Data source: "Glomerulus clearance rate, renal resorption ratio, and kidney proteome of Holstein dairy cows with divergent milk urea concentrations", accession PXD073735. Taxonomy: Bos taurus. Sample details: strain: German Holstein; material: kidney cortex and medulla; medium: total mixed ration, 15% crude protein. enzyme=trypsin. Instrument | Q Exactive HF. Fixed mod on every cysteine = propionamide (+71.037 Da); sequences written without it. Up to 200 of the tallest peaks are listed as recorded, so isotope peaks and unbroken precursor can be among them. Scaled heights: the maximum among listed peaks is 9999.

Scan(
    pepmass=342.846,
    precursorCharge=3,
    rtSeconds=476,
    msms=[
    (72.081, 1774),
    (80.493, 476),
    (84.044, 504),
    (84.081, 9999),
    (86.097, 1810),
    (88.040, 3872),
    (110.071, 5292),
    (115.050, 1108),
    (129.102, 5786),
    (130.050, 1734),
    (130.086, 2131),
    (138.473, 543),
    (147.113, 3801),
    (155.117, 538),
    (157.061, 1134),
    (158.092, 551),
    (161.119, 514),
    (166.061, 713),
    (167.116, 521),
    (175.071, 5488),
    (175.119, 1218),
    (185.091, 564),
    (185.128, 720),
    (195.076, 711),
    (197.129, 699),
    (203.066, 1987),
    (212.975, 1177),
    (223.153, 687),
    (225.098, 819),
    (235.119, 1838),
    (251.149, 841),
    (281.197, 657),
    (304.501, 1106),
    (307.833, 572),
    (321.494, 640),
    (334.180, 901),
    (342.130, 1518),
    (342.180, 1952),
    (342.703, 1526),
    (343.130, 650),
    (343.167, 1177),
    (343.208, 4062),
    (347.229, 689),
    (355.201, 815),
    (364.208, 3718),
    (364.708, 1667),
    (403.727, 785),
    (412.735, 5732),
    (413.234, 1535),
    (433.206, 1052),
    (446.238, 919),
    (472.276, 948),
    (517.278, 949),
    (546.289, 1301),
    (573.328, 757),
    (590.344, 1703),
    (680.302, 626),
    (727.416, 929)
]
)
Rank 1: DSPHKDTVK 99%
Modifications: none
Matched intensity: 64%
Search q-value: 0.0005
Organism: Bos taurus
Assignments:
84.081  immonium K-NH3
129.102  y_1-H2O+
412.735  y_7++
175.071  a_2+
110.071  immonium H
88.040  a_1+
147.113  y_1+
364.208  y_6++
130.086  y_1-NH3+
203.066  b_2+
235.119  int PH
72.081  immonium V
590.344  y_5+
364.708  y_6++ isotope
413.234  y_7++ isotope
304.501  y_8+++
727.416  y_6+
355.201  y_6-H2O++
403.727  y_7-H2O++
573.328  y_5-NH3+
347.229  y_3+
680.302  b_6+
185.091  int SP